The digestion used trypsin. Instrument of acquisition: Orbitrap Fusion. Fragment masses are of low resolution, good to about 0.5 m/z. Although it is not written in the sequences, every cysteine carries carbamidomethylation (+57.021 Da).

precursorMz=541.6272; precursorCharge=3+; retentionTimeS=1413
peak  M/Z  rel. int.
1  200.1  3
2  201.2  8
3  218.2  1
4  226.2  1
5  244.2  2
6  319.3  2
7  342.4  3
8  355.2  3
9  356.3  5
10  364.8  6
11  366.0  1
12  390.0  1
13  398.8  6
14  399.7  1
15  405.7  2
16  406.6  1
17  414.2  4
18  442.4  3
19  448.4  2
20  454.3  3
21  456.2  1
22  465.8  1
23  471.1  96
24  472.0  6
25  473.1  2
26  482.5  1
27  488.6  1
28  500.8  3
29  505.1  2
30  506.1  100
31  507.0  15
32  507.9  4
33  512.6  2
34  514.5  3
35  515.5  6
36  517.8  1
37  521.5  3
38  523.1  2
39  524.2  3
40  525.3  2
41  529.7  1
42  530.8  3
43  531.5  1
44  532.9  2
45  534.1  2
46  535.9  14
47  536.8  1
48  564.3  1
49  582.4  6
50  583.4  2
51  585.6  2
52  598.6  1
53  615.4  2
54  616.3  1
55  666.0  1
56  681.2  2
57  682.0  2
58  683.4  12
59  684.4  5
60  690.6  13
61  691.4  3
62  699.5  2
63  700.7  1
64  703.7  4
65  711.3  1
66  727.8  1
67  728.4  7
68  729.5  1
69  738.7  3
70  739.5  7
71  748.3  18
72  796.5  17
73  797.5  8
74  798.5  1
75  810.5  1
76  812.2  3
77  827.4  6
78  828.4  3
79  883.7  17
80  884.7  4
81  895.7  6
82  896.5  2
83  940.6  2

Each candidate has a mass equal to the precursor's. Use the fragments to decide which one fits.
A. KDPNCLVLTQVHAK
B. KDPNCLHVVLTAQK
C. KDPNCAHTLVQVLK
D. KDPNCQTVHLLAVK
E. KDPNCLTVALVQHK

It's A: KDPNCLVLTQVHAK. b and y ions matched to peaks: 25 for A, 11 for B, 8 for C, 8 for D and 10 for E.

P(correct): 99%
Identified fragments: 355.2 [y3+]; 454.3 [y4+]; 582.4 [y5+]; 683.4 [y6+]; 796.5 [y7+]; 398.8 [y7++]; 895.7 [y8+]; 690.6 [y12++]; 748.3 [y13++]; 728.4 [b6+]; 364.8 [b6++]; 827.4 [b7+]; 414.2 [b7++]; 940.6 [b8+]; 471.1 [b8++]; 521.5 [b9++]; 201.2 [y2-NH3+]; 535.9 [p-H2O+++]; 583.4 [y5+ iso1]; 684.4 [y6+ iso1]; 729.5 [b6+ iso1]; 797.5 [y7+ iso1]; 828.4 [b7+ iso1]; 896.5 [y8+ iso1]